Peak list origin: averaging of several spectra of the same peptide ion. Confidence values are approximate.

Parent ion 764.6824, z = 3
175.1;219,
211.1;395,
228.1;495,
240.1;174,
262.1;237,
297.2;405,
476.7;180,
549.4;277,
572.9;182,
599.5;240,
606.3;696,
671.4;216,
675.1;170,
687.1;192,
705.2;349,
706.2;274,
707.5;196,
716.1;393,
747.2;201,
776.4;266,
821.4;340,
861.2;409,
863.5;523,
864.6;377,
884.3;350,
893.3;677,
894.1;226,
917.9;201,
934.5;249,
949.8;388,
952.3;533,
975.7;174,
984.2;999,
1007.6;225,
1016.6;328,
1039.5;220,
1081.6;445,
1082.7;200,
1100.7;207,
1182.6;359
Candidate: VQS(ph)LGSSM(ox)SHTFASAVGSSISR, 0.55; VQSLGSS(ph)M(ox)SHTFASAVGSSISR, 0.15; VQSLGSSM(ox)S(ph)HTFASAVGSSISR, 0.15; VQSLGS(ph)SM(ox)SHTFASAVGSSISR, 0.10
These differ only in where the modification sits.
Labelled peaks (top candidate):
175.1 y1
211.1 b2-NH3
228.1 b2
262.1 y2
297.2 b3-H3PO4
549.4 y5
606.3 y6
776.4 y8
863.5 y9
893.3 y18++
934.5 y10
949.8 y19++
984.2 y20-H3PO4++
1081.6 y11
1082.7 y11 M+1
1182.6 y12

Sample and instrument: Sample organism: Zea mays. Fragmentation type: HCD. Expect fragment mass errors of up to 0.5 m/z.